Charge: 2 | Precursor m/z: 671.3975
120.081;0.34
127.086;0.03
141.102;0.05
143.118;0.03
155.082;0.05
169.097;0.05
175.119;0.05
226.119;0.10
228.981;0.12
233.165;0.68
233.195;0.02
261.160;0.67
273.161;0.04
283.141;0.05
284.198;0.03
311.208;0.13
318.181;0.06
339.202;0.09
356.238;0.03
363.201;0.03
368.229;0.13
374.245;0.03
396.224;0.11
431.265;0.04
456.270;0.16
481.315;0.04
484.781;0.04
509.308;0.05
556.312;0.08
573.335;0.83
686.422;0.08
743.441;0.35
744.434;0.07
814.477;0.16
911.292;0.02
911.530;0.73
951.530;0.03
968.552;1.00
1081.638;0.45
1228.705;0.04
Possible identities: {"IFLGPAGIPLSTR": "firm"}
Modified residues: none; Molecular formula: C63H104N16O16; Error: -0.9 ppm; Explained intensity: 88%; Backbone bonds with an ion: 10 of 12; Residues whose order the peaks leave open: P9-L10, S11-T12
Peak assignments: 120.081 F immonium | 127.086 internal-GP-CO | 141.102 internal-PA-CO | 155.082 internal-GP | 169.097 internal-PA | 175.119 y1 | 226.119 internal-GPA | 233.165 a2 | 261.160 b2 | 283.141 internal-GPAG | 318.181 internal-FLG | 339.202 internal-LGPA | 363.201 y3 | 374.245 b3 | 431.265 b4 | 456.270 y9^2+ | 484.781 y10^2+ | 556.312 y5-NH3 | 573.335 y5 | 686.422 y6 | 743.441 y7 | 814.477 y8 | 911.530 y9 | 951.530 y10-NH3 | 968.552 y10 | 1081.638 y11 | 1228.705 y12

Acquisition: The sample: organism: Metallosphaera javensis; material: whole cells; treatment: none (host monoculture). Protease for the digest: trypsin. The peptide ions were fragmented by HCD; the mass spectrometer was Orbitrap Exploris 480.